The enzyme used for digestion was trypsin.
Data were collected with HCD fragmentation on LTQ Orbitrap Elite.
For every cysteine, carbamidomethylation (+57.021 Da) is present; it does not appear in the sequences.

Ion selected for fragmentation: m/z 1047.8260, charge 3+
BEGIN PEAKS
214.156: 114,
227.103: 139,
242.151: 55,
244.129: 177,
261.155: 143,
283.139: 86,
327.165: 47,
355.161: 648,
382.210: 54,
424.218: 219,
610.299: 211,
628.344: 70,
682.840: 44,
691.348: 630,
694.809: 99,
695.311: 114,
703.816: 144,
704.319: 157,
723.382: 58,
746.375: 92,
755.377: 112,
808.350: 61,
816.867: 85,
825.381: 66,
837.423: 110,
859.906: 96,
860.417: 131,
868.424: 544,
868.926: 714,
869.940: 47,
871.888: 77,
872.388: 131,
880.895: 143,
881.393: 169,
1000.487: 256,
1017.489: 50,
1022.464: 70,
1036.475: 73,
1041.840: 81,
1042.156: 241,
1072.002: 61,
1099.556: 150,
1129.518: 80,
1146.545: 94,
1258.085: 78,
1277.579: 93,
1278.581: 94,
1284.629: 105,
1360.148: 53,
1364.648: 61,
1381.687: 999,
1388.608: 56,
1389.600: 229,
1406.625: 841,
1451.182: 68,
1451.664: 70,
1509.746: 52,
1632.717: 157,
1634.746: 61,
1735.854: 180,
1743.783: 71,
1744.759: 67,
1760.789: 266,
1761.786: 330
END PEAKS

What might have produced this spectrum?
QIETRPEYEMEPEQPGQVYNLWYNK
Confidence: firm

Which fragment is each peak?
1381.687  y11
1406.625  b11
868.926  y14²⁺+i
355.161  internal PEQ
691.348  y11²⁺
868.424  y14²⁺
1761.786  b14+i
1760.789  b14
1000.487  y7
1042.156  prec-NH3³⁺
1389.600  b11-NH3
424.218  y3
610.299  y4
1735.854  y14
244.129  y2-NH3
881.393  b14²⁺+i
1632.717  b13
704.319  b11²⁺+i
1099.556  y8
703.816  b11²⁺
880.895  b14²⁺
261.155  y2
227.103  internal PE
872.388  b14-H2O²⁺+i
214.156  a2
695.311  b11-H2O²⁺+i
755.377  y12²⁺
837.423  y6
1284.629  y10
694.809  b11-H2O²⁺
859.906  y14-NH3²⁺
1278.581  b10+i
1146.545  b9
1277.579  b10
283.139  internal QPG
816.867  b13²⁺
1129.518  b9-NH3
1258.085  b21-NH3²⁺
871.888  b14-H2O²⁺
628.344  b5
808.350  b13-NH3²⁺
723.382  y5
1388.608  b11-H2O
242.151  b2
382.210  internal PGQV
1509.746  y12
1017.489  b8
682.840  y11-NH3²⁺

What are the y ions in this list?
y2, y3, y4, y5, y6, y7, y8, y10, y11, y12 and y14.

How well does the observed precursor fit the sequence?
Calc. m/z 1047.8256, error +0.4 ppm.

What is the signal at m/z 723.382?
m/z 723.382 represents y5, namely the last 5 residues (LWYNK), charge 1+.

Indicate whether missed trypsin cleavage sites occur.
Missed cleavages: none.